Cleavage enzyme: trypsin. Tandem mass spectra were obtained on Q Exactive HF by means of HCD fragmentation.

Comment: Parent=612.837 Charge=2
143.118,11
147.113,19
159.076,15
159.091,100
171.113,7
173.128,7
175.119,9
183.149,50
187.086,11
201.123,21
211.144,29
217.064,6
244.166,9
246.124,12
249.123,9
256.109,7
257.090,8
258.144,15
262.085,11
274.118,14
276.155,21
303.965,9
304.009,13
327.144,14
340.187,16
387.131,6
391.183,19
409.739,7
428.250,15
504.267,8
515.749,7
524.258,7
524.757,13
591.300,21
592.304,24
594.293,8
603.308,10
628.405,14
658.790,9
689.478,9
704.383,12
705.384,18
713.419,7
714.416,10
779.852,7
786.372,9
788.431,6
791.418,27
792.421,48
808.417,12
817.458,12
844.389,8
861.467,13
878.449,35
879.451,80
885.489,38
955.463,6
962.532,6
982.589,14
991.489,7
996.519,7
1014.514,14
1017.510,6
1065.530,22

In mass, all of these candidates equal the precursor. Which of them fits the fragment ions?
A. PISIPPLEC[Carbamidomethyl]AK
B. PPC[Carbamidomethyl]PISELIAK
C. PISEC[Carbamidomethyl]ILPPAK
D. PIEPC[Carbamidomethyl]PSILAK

Option: D; peptide: PIEPC[Carbamidomethyl]PSILAK. Ion types: b and y; matched: 3 for A, 1 for B, 3 for C and 7 for D.

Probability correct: 99%
Explained peaks:
- 183.149: a2
- 885.489: y8
- 211.144: b2
- 201.123: y2-NH3
- 147.113: y1
- 340.187: b3
- 628.405: y6
- 1014.514: y9
- 996.519: y9-H2O
- 788.431: y7
- 387.131: internal-EPC[Carbamidomethyl]